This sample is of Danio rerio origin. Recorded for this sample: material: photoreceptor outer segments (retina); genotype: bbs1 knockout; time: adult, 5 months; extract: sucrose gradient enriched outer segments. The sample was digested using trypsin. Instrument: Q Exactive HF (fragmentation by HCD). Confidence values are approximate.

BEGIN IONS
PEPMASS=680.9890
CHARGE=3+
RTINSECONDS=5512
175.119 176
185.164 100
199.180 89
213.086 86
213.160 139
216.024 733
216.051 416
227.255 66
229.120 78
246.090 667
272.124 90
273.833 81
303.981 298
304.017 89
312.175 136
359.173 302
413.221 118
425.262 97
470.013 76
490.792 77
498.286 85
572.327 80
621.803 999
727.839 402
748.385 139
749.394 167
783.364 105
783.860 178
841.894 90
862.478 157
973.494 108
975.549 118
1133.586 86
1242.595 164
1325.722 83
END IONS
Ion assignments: 175.119 y1 +R | 312.175 y2 +H | 425.262 y3 +L | 572.327 y4 +F | 973.494 y7 +WNT | 1242.595 y10 +PGD | 621.803 y10²⁺ | 727.839 y12²⁺ +PD | 841.894 y14²⁺ +VE | 246.090 b2 +MN | 359.173 b3 +I | 783.364 y13-H2O²⁺ | 185.164 internal IV-CO | 213.086 internal PD | 213.160 internal IV | 783.860 y13-H2O²⁺ M+1
Peptide: MNIVEPDPGDWNTFLHR
Confidence: 0.99
Mods: none
Elemental formula: C91H133N25O27S
Theoretical neutral mass: 2039.9523 Da
Precursor error: -3.5 ppm
Cleavages seen: 9 of 16
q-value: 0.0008
Protein: Cytosolic sulfotransferase 1 (sult1st1, Q6PH37)
Species: Danio rerio
Measured neutral mass: 2039.945 Da
Stretches of unproven order: M1-N2, V4-E5, P6-D7, P8-D10, W11-T13